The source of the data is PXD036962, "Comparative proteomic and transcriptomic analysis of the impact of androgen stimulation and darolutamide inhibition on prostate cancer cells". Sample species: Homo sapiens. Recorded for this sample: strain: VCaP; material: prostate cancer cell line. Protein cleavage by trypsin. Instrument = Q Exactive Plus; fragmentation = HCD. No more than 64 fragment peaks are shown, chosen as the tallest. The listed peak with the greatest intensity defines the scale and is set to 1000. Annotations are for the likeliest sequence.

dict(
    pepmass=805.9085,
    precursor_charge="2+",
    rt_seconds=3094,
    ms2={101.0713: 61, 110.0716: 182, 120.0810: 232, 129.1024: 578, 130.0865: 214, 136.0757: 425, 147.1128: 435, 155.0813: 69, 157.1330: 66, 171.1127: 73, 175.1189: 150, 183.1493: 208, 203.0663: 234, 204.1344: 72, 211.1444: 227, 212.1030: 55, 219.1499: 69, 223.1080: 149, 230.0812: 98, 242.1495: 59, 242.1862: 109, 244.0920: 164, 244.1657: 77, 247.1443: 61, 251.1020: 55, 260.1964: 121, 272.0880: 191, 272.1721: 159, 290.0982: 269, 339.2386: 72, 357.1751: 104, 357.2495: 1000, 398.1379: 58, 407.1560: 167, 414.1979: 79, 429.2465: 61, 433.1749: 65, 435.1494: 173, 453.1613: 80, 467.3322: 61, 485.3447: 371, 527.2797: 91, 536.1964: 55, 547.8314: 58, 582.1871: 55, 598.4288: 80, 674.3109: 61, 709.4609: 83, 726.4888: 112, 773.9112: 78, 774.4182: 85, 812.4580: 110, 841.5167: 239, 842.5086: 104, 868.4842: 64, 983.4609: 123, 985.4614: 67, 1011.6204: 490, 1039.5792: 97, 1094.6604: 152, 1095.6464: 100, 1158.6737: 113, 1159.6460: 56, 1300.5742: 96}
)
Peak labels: 147.1128 is y1; 260.1964 is y2; 357.2495 is y3; 485.3447 is y4; 598.4288 is y5; 726.4888 is y6; 841.5167 is y7; 1011.6204 is y9; 203.0663 is b2; 290.0982 is b3; 453.1613 is b4; 129.1024 is y1-H2O; 130.0865 is y1-NH3; 242.1862 is y2-H2O; 339.2386 is y3-H2O; 467.3322 is y4-H2O; 709.4609 is y6-NH3; 1094.6604 is y10-CH4SO; 272.0880 is b3-H2O; 435.1494 is b4-H2O; 536.1964 is b5-CH4SO; 582.1871 is b5-H2O; 773.9112 is precursor-CH4SO++; 171.1127 is int GL; 183.1493 is int PL-CO; 211.1444 is int PL; 223.1080 is int SY-CO; 242.1495 is int QI; 244.0920 is int DQ; 251.1020 is int SY; 357.1751 is int LDQ; 398.1379 is int SYM(+15.99); 414.1979 is int GLDQ; 433.1749 is int M(+15.99)GLD; 101.0713 is imm(Q); 136.0757 is imm(Y); 774.4182 is precursor-CH4SO++ isotope
Ranking:
* SDSYM(+15.99)GLDQIKPLK | confident
PTMs: oxidation on M5 | Molecular formula: C70H115N17O24S | Monoisotopic mass: 1609.8022 Da | Precursor mass error: +0.2 ppm | Share of listed intensity explained: 73% | Backbone bonds with an ion: 11 of 13 | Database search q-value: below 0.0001 | Observed mass: 1609.802 Da